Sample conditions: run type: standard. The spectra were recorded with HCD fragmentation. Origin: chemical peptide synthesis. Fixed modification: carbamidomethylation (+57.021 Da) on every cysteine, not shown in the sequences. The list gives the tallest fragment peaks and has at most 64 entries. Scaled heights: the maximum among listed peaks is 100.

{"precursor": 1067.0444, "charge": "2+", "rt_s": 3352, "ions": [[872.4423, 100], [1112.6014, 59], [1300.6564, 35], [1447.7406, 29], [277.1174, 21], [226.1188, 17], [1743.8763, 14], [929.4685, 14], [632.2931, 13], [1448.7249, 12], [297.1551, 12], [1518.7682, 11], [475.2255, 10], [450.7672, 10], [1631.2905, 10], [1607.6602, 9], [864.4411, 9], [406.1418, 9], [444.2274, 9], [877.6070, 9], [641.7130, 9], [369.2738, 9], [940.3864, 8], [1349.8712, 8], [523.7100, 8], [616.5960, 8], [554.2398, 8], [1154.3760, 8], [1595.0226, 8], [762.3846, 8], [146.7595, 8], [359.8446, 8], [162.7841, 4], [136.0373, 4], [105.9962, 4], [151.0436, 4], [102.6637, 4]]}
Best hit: EFIPQAFGMPLSQVIANDR
Posterior probability: 90%
Molecular formula: C96H149N25O28S; Intensity explained: 58%; Observed mass: 2132.074 Da
Peak labels:
int(PQ) 226.1188
b2 277.1174
int(PQA) 297.1551
y4 475.2255
y16++ 872.4423
y10 1112.6014
y12 1300.6564
y13 1447.7406
y14 1518.7682
y16 1743.8763